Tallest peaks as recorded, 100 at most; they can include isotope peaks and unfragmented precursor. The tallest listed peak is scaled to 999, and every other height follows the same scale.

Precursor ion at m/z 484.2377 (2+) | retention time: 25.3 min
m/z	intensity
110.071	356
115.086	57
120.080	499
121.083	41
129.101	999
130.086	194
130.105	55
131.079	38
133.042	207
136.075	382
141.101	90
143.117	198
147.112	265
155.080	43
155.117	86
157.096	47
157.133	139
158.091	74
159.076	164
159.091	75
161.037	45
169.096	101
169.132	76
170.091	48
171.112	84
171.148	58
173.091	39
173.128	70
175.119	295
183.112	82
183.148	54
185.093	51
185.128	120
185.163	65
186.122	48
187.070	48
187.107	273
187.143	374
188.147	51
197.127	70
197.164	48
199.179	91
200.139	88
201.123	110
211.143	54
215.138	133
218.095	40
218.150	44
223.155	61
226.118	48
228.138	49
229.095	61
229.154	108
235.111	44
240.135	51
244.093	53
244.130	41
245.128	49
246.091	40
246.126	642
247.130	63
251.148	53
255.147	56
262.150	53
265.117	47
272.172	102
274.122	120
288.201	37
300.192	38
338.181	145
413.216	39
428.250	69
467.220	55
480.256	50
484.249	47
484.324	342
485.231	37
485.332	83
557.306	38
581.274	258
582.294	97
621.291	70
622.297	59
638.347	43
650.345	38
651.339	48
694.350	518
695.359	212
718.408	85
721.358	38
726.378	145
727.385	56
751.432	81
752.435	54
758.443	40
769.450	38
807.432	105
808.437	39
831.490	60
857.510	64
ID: C(cam)LLNEYR (high)
Mods: carbamidomethylation on C1
Chemical formula: C41H66N12O13S
Monoisotopic mass: 966.4593 Da
Precursor error: +1.6 ppm
Explained intensity: 27%
Backbone bonds with an ion: 6 of 6
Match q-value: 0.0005
Observed mass: 966.461 Da
Specificity: one end was not made by the enzyme
Assignments:
133.042  a1+
136.075  Y immonium
158.091  y1-NH3+
175.119  y1+
246.126  a2+
247.130  a2+ isotope
274.122  b2+
338.181  y2+
467.220  y3+
581.274  y4+
694.350  y5+
695.359  y5+ isotope
807.432  y6+
808.437  y6+ isotope

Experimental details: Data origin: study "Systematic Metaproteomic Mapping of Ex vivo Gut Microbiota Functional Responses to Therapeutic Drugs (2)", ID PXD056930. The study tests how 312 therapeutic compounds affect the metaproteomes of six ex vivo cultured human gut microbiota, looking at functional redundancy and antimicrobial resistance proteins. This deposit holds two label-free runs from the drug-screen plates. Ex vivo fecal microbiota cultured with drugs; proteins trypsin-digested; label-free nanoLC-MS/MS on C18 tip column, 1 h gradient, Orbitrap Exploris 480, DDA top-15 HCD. Recorded for this sample: organism: human gut metagenome; material: feces (ex vivo cultured gut microbiota). Enzyme: trypsin. Data were collected with HCD fragmentation on Orbitrap Exploris 480.